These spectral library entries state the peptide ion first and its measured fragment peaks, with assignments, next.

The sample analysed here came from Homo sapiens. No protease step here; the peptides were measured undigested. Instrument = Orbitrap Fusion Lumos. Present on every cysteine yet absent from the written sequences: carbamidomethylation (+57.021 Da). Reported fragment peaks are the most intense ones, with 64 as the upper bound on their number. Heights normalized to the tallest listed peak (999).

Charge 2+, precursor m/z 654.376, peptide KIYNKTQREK
- 129.102,22 (y1-H2O)
- 645.370,18 (p-H2O^2+)
- 661.362,18 (y5)
- 789.456,10 (y6)
- 903.498,19 (y7)
- 1066.561,116 (y8)
- 1161.631,24 (b9)
- 1179.642,106 (y9)
- 1211.663,46
- 1290.718,92
- 1307.740,999 (p)
Probability: 99%

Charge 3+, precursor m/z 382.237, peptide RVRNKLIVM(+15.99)
- 102.055,35 (y1-CH4SO)
- 120.080,27 (b2-NH3^2+)
- 122.081,48
- 129.065,31
- 129.102,233
- 130.086,43
- 147.076,67
- 147.113,82
- 149.026,38
- 157.133,31
- 166.053,228 (y1)
- 166.086,27
- 175.071,34
- 199.180,48
- 201.123,79 (y2-CH4SO)
- 209.092,51
- 226.118,114
- 227.175,33
- 243.145,91
- 244.129,84
- 261.155,258
- 265.120,39 (y2)
- 307.167,25
- 310.195,23 (y5^2+)
- 313.150,23
- 315.681,37
- 319.714,23
- 341.220,39
- 355.231,58
- 374.239,191
- 407.719,24
- 416.231,24
- 417.208,50
- 418.283,58
- 431.790,35 (b7-H2O^2+)
- 432.282,30 (b7-NH3^2+)
- 440.303,38
- 471.770,28
- 487.323,154
- 520.809,31
- 527.256,84
- 528.243,36
- 536.821,42
- 545.267,191
- 600.407,39
- 641.327,24
- 654.414,150 (b5)
- 658.351,64
- 711.436,33
- 739.502,234 (a6)
- 749.486,122 (b6-H2O)
- 750.473,32 (b6-NH3)
- 767.497,284 (b6)
- 838.570,63
- 852.586,963 (a7)
- 880.582,619 (b7)
- 934.628,129
- 951.655,999 (a8)
- 959.551,84
- 979.650,385 (b8)
- 996.675,66
- 1062.674,223
- 1080.696,977
- 1144.688,231 (p)
Probability: 99%

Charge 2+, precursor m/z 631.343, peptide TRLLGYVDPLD
- 183.149,52 (int PL-CO)
- 185.091,18 (int DP-CO)
- 211.144,49 (int PL)
- 213.086,17 (int DP)
- 215.102,14 (int VD)
- 247.127,20 (y2)
- 326.169,25 (y3-H2O)
- 338.710,13
- 344.180,177 (y3)
- 402.241,11 (b7^2+)
- 459.208,30 (y4)
- 484.322,29 (b4)
- 513.136,13
- 531.185,10
- 541.344,16 (b5)
- 704.407,109 (b6)
- 775.482,62 (a7)
- 803.477,148 (b7)
- 820.502,22
- 846.515,12
- 900.488,14 (b8-H2O)
- 918.502,999 (b8)
- 986.564,15
- 1015.554,105 (b9)
Probability: 99%

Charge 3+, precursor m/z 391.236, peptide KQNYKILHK
- 110.071,177 (H immonium)
- 122.081,25
- 129.102,579 (y1-H2O)
- 130.086,120 (y1-NH3)
- 136.076,111 (Y immonium)
- 141.103,28
- 147.113,93 (y1)
- 149.023,999
- 156.077,62
- 158.977,40
- 161.002,93
- 166.061,25
- 167.034,211
- 216.984,47
- 218.981,250
- 234.123,28
- 236.984,67
- 238.979,54
- 240.134,87 (b2-NH3)
- 243.108,31
- 248.971,25
- 250.966,38
- 251.150,141
- 252.964,169
- 266.161,145 (y2-H2O)
- 270.974,103
- 284.171,174 (y2)
- 312.967,184
- 354.177,157 (b3-NH3)
- 364.234,93 (int ILH)
- 371.205,30 (b3)
- 379.244,46 (y3-H2O)
- 385.232,32 (p-H2O^3+)
- 397.255,139 (y3)
- 406.173,27 (int QNY)
- 489.245,87
- 492.330,73 (y4-H2O)
- 500.218,30
- 500.775,40
- 504.291,42 (b8-H2O^2+)
- 510.339,159 (y4)
- 513.298,82 (b8^2+)
- 517.239,108 (b4-NH3)
- 534.267,49 (b4)
- 539.333,49
- 628.312,55
- 630.329,31
- 638.433,49 (y5)
- 645.334,35 (b5-NH3)
- 662.367,35 (b5)
- 775.445,62 (b6)
- 852.472,54
- 879.489,54
- 880.470,72
- 897.495,36
- 980.570,49
- 1001.541,99
- 1008.562,135 (b8-NH3)
- 1026.574,242 (y8-NH3)
- 1043.600,117 (y8)
- 1092.659,57
- 1136.653,178
- 1154.665,236
- 1171.694,105 (p)
Probability: 99%